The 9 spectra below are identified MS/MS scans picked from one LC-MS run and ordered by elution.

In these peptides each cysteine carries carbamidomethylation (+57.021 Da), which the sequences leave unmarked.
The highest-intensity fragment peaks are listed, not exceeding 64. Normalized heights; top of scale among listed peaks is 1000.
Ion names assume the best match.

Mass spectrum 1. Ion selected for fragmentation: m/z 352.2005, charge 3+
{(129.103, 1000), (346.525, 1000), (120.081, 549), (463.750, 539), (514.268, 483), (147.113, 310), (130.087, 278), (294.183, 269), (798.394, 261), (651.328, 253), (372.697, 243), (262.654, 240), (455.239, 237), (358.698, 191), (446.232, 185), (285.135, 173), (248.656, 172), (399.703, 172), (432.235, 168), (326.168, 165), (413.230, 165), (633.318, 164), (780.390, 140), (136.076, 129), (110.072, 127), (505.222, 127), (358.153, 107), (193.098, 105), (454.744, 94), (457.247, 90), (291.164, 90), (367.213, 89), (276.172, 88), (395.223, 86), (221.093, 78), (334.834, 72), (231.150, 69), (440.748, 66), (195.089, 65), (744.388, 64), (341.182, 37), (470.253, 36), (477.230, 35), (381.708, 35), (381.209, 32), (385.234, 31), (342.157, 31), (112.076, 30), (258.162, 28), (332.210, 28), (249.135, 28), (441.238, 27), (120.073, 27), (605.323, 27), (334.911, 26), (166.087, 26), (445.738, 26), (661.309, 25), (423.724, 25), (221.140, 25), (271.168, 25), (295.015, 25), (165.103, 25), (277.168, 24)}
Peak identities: 110.072 (H immonium), 120.081 (F immonium), 129.103 (b2^2), 130.087 (y1-NH3), 136.076 (Y immonium), 147.113 (y1), 193.098 (int. GY-CO), 195.089 (int. HG), 221.093 (int. GY), 262.654 (b4-NH3^2), 271.168 (b4^2), 276.172 (y2-H2O), 285.135 (int. FH), 291.164 (b5-NH3^2), 294.183 (y2), 326.168 (y5^2), 342.157 (int. FHG), 346.525 (precursor-NH3^3), 358.153 (int. HGY), 372.697 (b6-NH3^2), 381.209 (b6^2), 399.703 (y6^2), 413.230 (int. KFH), 445.738 (b7-H2O^2), 446.232 (b7-NH3^2), 454.744 (b7^2), 455.239 (y7-NH3^2), 457.247 (y3), 463.750 (y7^2), 470.253 (int. KFHG), 505.222 (int. FHGY), 514.268 (y4), 651.328 (y5), 744.388 (b6-NH3), 798.394 (y6)
What it could be:
1. KKFHGYFK: firm, 99%
Elemental formula: C53H75N13O10
Monoisotopic mass: 1053.5760 Da
Intensity explained: 82%
Precursor neutral mass: 1053.580 Da
Order not fixed by the main ion series: none

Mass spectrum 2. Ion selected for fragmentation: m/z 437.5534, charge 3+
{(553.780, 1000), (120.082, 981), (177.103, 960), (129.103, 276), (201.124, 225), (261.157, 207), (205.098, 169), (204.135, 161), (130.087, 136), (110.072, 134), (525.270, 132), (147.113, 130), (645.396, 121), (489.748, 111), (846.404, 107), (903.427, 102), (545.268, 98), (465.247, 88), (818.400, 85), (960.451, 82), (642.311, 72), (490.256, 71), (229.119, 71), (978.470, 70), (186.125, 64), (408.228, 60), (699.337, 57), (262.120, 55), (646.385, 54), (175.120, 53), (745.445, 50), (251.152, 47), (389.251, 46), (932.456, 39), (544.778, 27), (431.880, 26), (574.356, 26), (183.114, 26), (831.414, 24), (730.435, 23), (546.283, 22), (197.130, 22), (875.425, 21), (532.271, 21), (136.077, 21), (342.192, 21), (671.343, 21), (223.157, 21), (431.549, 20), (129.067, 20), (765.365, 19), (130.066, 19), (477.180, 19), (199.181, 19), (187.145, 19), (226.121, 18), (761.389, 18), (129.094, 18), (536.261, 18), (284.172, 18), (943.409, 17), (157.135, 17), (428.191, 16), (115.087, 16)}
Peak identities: 120.082 (F immonium), 129.067 (int. GA), 129.103 (y1-H2O), 130.087 (y1-NH3), 147.113 (y1), 177.103 (a2), 186.125 (y2-H2O), 204.135 (y2), 205.098 (b2), 261.157 (y3), 262.120 (b3), 342.192 (int. GAGR), 408.228 (y4), 431.549 (precursor-H2O^3), 431.880 (precursor-NH3^3), 465.247 (y5), 489.748 (y9^2), 525.270 (y10^2), 545.268 (y11-NH3^2), 546.283 (b6), 553.780 (y11^2), 765.365 (y7), 846.404 (b8), 875.425 (a9), 903.427 (b9)
What it could be:
1. GFGAGRWNGFGGK: firm, 99%
Elemental formula: C60H83N19O15
Monoisotopic mass: 1309.6316 Da
Intensity explained: 74%
Precursor neutral mass: 1309.638 Da
Order not fixed by the main ion series: G1-F2, G5-R6, W7-N8

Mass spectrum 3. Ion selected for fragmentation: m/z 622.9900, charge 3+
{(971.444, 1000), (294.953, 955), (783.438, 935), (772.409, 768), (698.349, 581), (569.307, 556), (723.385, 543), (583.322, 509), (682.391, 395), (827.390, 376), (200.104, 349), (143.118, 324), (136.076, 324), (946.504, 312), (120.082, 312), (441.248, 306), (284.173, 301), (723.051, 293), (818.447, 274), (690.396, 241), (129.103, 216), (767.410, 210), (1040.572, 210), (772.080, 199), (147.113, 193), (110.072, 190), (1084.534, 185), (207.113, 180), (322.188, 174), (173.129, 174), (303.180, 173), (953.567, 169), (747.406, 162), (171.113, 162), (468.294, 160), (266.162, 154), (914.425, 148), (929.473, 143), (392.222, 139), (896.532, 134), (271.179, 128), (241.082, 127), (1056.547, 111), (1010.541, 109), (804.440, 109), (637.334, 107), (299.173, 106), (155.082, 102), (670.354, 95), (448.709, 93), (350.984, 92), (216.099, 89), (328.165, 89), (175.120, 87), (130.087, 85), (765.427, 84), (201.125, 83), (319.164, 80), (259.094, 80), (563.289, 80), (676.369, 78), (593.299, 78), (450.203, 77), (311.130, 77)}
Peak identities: 110.072 (H immonium), 129.103 (y1-H2O), 130.087 (y1-NH3), 143.118 (int. GL-CO), 147.113 (y1), 171.113 (int. GL), 173.129 (int. TV-CO), 201.125 (int. TV), 241.082 (int. EE-H2O), 259.094 (int. EE), 266.162 (y2-H2O), 284.173 (y2), 322.188 (int. ALH), 328.165 (b2), 392.222 (y7^2), 441.248 (b3), 448.709 (b7-H2O^2), 468.294 (y4), 569.307 (b4), 583.322 (y5), 593.299 (b10^2), 670.354 (a5), 682.391 (y6), 698.349 (b5), 765.427 (y7-H2O), 783.438 (y7), 827.390 (b6), 896.532 (y8), 914.425 (b7), 971.444 (b8), 1040.572 (y10), 1084.534 (b9)
What it could be:
1. [+42.0106]-RELQEESGLTVDALHK: firm, 99%
Elemental formula: C79H131N23O29
Monoisotopic mass: 1865.9483 Da
Intensity explained: 54%
Precursor neutral mass: 1865.948 Da
Order not fixed by the main ion series: R1-E2, A13-L14

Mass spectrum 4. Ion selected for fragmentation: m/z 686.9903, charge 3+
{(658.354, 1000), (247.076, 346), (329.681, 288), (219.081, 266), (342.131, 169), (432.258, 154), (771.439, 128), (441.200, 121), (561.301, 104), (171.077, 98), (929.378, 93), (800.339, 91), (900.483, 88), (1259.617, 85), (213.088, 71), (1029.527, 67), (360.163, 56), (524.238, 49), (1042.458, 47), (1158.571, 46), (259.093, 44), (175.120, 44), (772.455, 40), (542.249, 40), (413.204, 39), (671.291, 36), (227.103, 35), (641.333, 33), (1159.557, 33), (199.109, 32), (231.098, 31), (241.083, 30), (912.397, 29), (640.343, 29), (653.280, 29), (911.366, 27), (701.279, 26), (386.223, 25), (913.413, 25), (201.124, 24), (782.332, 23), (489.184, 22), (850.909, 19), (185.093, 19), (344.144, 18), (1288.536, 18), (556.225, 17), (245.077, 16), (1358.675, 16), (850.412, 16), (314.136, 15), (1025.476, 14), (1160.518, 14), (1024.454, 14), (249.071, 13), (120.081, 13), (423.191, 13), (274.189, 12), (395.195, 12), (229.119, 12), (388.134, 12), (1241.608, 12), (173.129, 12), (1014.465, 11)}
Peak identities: 173.129 (int. VT-CO), 175.120 (y1), 185.093 (int. PD-CO), 199.109 (int. PE-CO), 201.124 (int. VT), 213.088 (int. PD), 219.081 (a2), 227.103 (int. PE), 229.119 (int. EV), 231.098 (int. TE), 241.083 (int. EE-H2O), 245.077 (int. DE), 247.076 (b2), 259.093 (int. EE), 274.189 (y2), 329.681 (y6^2), 342.131 (int. PDE), 344.144 (int. DEV), 360.163 (b3), 386.223 (y7^2), 388.134 (int. EEE), 432.258 (y4), 441.200 (int. PDEV), 489.184 (int. TEEE), 542.249 (int. PDEVT), 561.301 (y5), 640.343 (y6-H2O), 641.333 (y6-NH3), 658.354 (y6), 671.291 (int. PDEVTE), 701.279 (b6), 771.439 (y7), 850.412 (y15^2), 850.909 (y15^2 isotope), 900.483 (y8), 1029.527 (y9), 1158.571 (y10), 1241.608 (y11-H2O), 1259.617 (y11), 1288.536 (b11), 1358.675 (y12)
What it could be:
1. DMLPDEVTEEELPEGTVR: firm, 99%
Elemental formula: C86H139N21O35S
Monoisotopic mass: 2057.9463 Da
Intensity explained: 83%
Precursor neutral mass: 2057.949 Da
Order not fixed by the main ion series: D1-M2, P4-E6, G15-T16

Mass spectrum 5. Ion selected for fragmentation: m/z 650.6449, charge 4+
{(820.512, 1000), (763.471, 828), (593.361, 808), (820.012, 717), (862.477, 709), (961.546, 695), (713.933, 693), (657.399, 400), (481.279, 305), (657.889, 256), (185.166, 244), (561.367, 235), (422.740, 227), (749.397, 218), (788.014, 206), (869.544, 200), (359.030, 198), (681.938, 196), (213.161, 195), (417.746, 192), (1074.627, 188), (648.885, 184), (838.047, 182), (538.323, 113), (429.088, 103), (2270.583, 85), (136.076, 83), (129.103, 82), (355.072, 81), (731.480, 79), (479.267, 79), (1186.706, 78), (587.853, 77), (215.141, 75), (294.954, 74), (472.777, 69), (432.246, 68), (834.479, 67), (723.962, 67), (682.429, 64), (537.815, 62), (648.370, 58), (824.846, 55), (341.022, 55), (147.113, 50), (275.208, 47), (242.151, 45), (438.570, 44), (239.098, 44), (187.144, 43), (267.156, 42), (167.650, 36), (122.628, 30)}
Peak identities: 129.103 (y1-H2O), 136.076 (Y immonium), 147.113 (y1), 185.166 (int. LV-CO), 187.144 (int. TL-CO), 213.161 (int. LV), 215.141 (int. TL), 242.151 (int. LQ), 275.208 (y2), 422.740 (b8-H2O^2), 479.267 (y4), 481.279 (b9^2), 537.815 (b10^2), 593.361 (y10^2), 648.885 (y11-NH3^2), 657.399 (y11^2), 681.938 (y12-CH4SO^2), 713.933 (y12^2), 749.397 (b7), 763.471 (y13^2), 788.014 (y14-CH4SO^2), 820.012 (y14^2), 820.512 (y14^2 isotope), 862.477 (b8), 869.544 (y15^2), 961.546 (b9), 1074.627 (b10)
What it could be:
1. GASRLYTLVLVLQPQRVLLGM[+15.9949]KK: good, 90%
Elemental formula: C118H207N33O30S
Monoisotopic mass: 2598.5407 Da
Intensity explained: 78%
Precursor neutral mass: 2598.550 Da
Order not fixed by the main ion series: G1-T7, P14-L19, G20-M21

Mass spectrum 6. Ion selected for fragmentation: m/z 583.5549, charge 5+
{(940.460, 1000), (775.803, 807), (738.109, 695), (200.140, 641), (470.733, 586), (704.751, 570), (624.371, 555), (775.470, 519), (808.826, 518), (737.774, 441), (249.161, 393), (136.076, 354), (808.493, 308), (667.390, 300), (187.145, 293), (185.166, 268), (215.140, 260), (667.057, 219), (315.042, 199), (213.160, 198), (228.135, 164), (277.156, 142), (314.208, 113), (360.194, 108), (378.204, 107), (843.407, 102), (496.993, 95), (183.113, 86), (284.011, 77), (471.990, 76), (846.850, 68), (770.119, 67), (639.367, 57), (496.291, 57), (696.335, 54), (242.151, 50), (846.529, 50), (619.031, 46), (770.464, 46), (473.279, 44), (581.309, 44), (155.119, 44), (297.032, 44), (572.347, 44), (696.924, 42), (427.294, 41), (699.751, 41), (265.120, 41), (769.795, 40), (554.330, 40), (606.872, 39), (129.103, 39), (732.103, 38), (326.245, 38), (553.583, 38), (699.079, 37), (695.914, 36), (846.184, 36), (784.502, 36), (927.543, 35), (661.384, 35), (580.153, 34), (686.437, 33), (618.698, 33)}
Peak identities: 136.076 (Y immonium), 249.161 (a2), 277.156 (b2), 314.208 (int. TLV), 326.245 (int. LVL), 378.204 (b3), 427.294 (int. TLVL), 473.279 (b4-H2O), 572.347 (b5-H2O), 580.153 (precursor-NH3^5), 624.371 (y17^3), 639.367 (y12^2), 667.057 (y18^3), 667.390 (y18^3 isotope), 695.914 (y13^2), 704.751 (y19^3), 737.774 (y20^3), 738.109 (y20^3 isotope), 775.470 (y21^3), 775.803 (y21^3 isotope), 784.502 (b7-H2O), 808.493 (y22^3), 808.826 (y22^3 isotope), 846.184 (y23^3), 927.543 (y17-NH3^2)
What it could be:
1. LYTLVLVLQPQRVLLGMKKRGFGAGR: good, 90%
Elemental formula: C134H229N39O31S
Monoisotopic mass: 2912.7262 Da
Intensity explained: 55%
Precursor neutral mass: 2912.738 Da
Order not fixed by the main ion series: L1-Y2, P10-V13, L15-R26

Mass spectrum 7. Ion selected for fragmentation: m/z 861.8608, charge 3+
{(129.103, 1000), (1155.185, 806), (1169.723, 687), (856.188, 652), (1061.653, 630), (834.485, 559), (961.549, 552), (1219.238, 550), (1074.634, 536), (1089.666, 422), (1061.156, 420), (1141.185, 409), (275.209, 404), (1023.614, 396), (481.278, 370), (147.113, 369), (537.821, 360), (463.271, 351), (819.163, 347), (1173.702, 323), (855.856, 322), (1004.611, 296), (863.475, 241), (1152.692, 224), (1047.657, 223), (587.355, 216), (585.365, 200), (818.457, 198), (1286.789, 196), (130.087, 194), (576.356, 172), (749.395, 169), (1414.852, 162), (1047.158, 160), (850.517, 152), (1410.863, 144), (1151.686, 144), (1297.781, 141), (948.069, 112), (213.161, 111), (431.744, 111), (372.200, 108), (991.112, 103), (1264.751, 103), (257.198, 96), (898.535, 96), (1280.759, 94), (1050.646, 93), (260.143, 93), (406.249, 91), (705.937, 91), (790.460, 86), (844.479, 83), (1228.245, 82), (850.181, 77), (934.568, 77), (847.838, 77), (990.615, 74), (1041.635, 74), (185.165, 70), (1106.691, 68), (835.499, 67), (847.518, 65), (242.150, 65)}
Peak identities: 129.103 (y1-H2O), 130.087 (y1-NH3), 147.113 (y1), 185.165 (int. LV-CO), 213.161 (int. LV), 242.150 (int. LQ), 257.198 (y2-H2O), 260.143 (int. MK), 275.209 (y2), 372.200 (b4), 406.249 (y3), 431.744 (b8^2), 463.271 (y4), 481.278 (b9^2), 537.821 (b10^2), 576.356 (y5), 585.365 (y10^2), 587.355 (b11^2), 705.937 (y12^2), 749.395 (b7), 855.856 (precursor-H2O^3), 856.188 (precursor-NH3^3), 898.535 (b16^2), 948.069 (b17^2), 961.549 (b9), 1004.611 (b18^2), 1041.635 (y18-NH3^2), 1061.156 (b19^2), 1061.653 (b19^2 isotope), 1074.634 (b10), 1089.666 (b20^2), 1106.691 (y19^2), 1152.692 (y10-NH3), 1155.185 (b21^2), 1169.723 (y10), 1173.702 (b11), 1219.238 (b22^2), 1228.245 (y21^2), 1280.759 (y11-NH3), 1286.789 (b12), 1297.781 (y11), 1410.863 (y12), 1414.852 (b13)
What it could be:
1. GASRLYTLVLVLQPQRVLLGMKK: firm, 99%
Elemental formula: C118H207N33O29S
Monoisotopic mass: 2582.5458 Da
Intensity explained: 77%
Precursor neutral mass: 2582.561 Da
Order not fixed by the main ion series: G1-A2, S3-R4, L5-T7, P14-R16

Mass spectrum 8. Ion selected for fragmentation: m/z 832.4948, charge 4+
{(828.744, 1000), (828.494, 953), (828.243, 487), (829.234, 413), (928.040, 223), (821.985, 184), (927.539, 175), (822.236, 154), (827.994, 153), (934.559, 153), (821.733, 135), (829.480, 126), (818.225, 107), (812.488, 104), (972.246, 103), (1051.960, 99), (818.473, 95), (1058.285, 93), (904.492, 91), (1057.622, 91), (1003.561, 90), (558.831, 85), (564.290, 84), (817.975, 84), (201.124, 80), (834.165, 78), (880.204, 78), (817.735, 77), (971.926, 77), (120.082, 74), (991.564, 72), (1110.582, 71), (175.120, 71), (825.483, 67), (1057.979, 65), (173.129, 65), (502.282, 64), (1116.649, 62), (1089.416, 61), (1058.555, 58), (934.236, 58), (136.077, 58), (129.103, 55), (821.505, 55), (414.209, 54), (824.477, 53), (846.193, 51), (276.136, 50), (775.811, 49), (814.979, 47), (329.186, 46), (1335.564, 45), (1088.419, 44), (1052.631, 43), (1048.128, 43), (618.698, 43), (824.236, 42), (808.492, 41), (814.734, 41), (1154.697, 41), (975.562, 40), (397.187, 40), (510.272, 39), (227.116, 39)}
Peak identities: 120.082 (F immonium), 136.077 (Y immonium), 175.120 (y1), 276.136 (int. FGA), 397.187 (b4-NH3), 414.209 (b4), 502.282 (b9^2), 510.272 (b5-NH3), 558.831 (b10^2), 564.290 (y6), 808.492 (y22^3), 814.979 (y15-NH3^2), 827.994 (precursor-H2O^4), 828.243 (precursor-NH3^4), 828.494 (precursor-NH3^4 isotope), 828.744 (precursor-NH3^4 2nd isotope), 846.193 (y23^3), 904.492 (b8), 927.539 (y17-NH3^2), 928.040 (y17-NH3^2 isotope), 934.236 (y25^3), 971.926 (y26^3), 975.562 (a9), 991.564 (y18-NH3^2), 1003.561 (b9), 1048.128 (y19-NH3^2), 1116.649 (b10)
What it could be:
1. [+42.0106]-GASRLYTLVLVLQPQRVLLGMKKRGFGAGR: good, 90%
Elemental formula: C150H256N46O37S
Monoisotopic mass: 3325.9285 Da
Intensity explained: 57%
Precursor neutral mass: 3325.950 Da
Order not fixed by the main ion series: G1-R4, Y6-T7, V11-R24, G25-G29

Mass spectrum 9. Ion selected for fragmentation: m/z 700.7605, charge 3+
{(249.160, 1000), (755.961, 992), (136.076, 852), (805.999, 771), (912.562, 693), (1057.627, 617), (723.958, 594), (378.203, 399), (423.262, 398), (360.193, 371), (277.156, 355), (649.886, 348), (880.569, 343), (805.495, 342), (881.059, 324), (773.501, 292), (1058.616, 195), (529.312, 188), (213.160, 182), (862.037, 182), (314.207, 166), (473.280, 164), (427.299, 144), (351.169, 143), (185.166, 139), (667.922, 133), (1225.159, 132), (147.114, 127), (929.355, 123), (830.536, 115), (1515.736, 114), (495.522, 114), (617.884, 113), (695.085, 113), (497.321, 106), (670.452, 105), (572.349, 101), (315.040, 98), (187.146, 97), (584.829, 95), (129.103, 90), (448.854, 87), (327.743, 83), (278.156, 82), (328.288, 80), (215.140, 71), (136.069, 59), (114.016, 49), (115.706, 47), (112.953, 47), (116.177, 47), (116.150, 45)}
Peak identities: 129.103 (y1-H2O), 136.076 (Y immonium), 147.114 (y1), 185.166 (int. LV-CO), 187.146 (int. TL-CO), 213.160 (int. LV), 215.140 (int. TL), 249.160 (a2), 277.156 (b2), 314.207 (int. TLV), 351.169 (y3), 360.193 (b3-H2O), 378.203 (b3), 473.280 (b4-H2O), 497.321 (int. QRVL), 529.312 (y9^2), 572.349 (b5-H2O), 584.829 (y10-NH3^2), 617.884 (y11-CH4SO^2), 649.886 (y11^2), 695.085 (precursor-NH3^3), 723.958 (y13-CH4SO^2), 755.961 (y13^2), 773.501 (y14-CH4SO^2), 805.495 (y14^2), 862.037 (y15^2), 912.562 (y16^2), 1057.627 (y9)
What it could be:
1. LYTLVLVLQPQRVLLGM[+15.9949]K: good, 90%
Elemental formula: C98H170N24O24S
Monoisotopic mass: 2099.2541 Da
Intensity explained: 71%
Precursor neutral mass: 2099.260 Da
Order not fixed by the main ion series: L1-Y2, L6-V7, L8-Q9, P10-L15, G16-M17

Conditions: Biological source: Homo sapiens. The peptides come from proteins digested with trypsin. Fragmentation mode: HCD.